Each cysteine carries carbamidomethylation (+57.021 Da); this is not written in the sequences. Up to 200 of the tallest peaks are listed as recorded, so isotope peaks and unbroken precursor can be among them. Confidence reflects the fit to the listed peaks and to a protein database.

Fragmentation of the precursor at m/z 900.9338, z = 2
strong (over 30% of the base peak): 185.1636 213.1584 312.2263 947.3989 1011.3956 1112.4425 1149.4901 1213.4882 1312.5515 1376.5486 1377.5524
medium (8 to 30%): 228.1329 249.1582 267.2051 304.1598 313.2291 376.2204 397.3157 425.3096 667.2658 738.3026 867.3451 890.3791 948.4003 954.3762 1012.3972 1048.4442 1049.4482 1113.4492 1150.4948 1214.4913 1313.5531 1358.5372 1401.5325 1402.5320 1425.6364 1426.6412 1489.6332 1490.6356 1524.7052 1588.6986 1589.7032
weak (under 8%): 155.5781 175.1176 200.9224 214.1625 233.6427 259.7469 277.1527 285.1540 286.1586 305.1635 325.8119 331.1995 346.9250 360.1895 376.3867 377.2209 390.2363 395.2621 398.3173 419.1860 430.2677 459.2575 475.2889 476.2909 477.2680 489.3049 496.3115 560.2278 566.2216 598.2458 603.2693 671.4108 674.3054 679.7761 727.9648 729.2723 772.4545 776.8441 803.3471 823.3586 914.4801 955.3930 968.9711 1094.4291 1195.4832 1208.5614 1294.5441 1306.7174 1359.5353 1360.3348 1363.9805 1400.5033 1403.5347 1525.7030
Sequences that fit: {"IVVIYTTGSQ[Deamidated]ATM[Oxidation]DER": 0.99}
Calculated monoisotopic mass: 1799.8611 Da
Precursor mass error: -4.5 ppm
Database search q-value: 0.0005
Measured neutral mass: 1799.853 Da
Order not shown by the fragments: I1-V2
Ion assignments: 175.1176 y1 | 304.1598 y2 | 419.1860 y3 | 566.2216 y4 | 667.2658 y5 | 738.3026 y6 | 867.3451 y7 | 954.3762 y8 | 1011.3956 y9 | 1112.4425 y10 | 1213.4882 y11 | 1376.5486 y12 | 1489.6332 y13 | 1588.6986 y14 | 213.1584 b2 | 312.2263 b3 | 425.3096 b4 | 603.2693 y5-CH4SO | 674.3054 y6-CH4SO | 803.3471 y7-CH4SO | 890.3791 y8-CH4SO | 947.3989 y9-CH4SO | 1048.4442 y10-CH4SO | 1094.4291 y10-H2O | 1149.4901 y11-CH4SO | 1195.4832 y11-H2O | 598.2458 y11-H2O++ | 1312.5515 y12-CH4SO | 1358.5372 y12-H2O | 679.7761 y12-H2O++ | 1425.6364 y13-CH4SO | 1524.7052 y14-CH4SO | 671.4108 b6-H2O | 772.4545 b7-H2O | 185.1636 a2 | 397.3157 a4 | 249.1582 internal IY-CO | 277.1527 internal IY | 376.2204 internal VIY | 475.2889 internal VVIY | 477.2680 internal VIYT | 214.1625 b2 13C | 305.1635 y2 13C | 313.2291 b3 13C | 377.2209 internal VIY 13C | 398.3173 a4 13C | 476.2909 internal VVIY 13C | 948.4003 y9-CH4SO 13C | 1012.3972 y9 13C | 1049.4482 y10-CH4SO 13C | 1113.4492 y10 13C | 1150.4948 y11-CH4SO 13C | 1214.4913 y11 13C | 1313.5531 y12-CH4SO 13C | 1359.5353 y12-H2O 13C | 1377.5524 y12 13C | 1426.6412 y13-CH4SO 13C | 1490.6356 y13 13C | 1525.7030 y14-CH4SO 13C | 1589.7032 y14 13C

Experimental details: Protease for the digest: trypsin. Setup: Orbitrap Fusion Lumos, HCD.